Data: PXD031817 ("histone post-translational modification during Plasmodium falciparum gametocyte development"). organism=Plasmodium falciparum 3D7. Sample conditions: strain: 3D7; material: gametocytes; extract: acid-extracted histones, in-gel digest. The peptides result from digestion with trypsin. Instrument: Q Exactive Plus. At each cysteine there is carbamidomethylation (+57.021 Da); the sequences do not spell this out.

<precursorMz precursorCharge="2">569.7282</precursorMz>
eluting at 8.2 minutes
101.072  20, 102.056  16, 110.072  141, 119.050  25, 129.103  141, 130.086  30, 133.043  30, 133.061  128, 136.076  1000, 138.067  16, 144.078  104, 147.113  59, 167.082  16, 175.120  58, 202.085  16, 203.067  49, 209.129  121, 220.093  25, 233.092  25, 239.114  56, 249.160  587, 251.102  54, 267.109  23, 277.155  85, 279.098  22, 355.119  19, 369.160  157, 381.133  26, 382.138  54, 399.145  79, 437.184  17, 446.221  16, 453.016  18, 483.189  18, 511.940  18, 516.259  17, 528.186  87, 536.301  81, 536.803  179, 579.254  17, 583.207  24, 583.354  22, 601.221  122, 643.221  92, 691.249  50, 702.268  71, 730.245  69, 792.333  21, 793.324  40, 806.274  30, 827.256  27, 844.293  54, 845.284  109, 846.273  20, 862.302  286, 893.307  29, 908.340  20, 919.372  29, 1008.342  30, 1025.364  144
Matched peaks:
- 133.061: y1 +N
- 220.093: y2 +S
- 601.221: y5 +HED
- 702.268: y6 +T
- 862.302: y7 +C
- 1025.364: y8 +Y
- 277.155: b2 +LY
- 437.184: b3 +C
- 202.085: y2-H2O
- 203.067: y2-NH3
- 583.207: y5-H2O
- 844.293: y7-H2O
- 1008.342: y8-NH3
- 249.160: a2
- 239.114: internal TH
- 267.109: internal HE
- 381.133: internal CTH-H2O
- 382.138: internal HED
- 399.145: internal CTH
- 528.186: internal CTHE
- 102.056: immonium E
- 110.072: immonium H
- 133.043: immonium C(cam)
- 136.076: immonium Y
Candidate: LYCTHEDSN
Match probability: 0.99
Chemical formula: C46H67N13O19S; Precursor error: +1.9 ppm; Cleavages seen: 6 of 8; Precursor neutral mass: 1137.442 Da; Order not shown by the fragments: H5-D7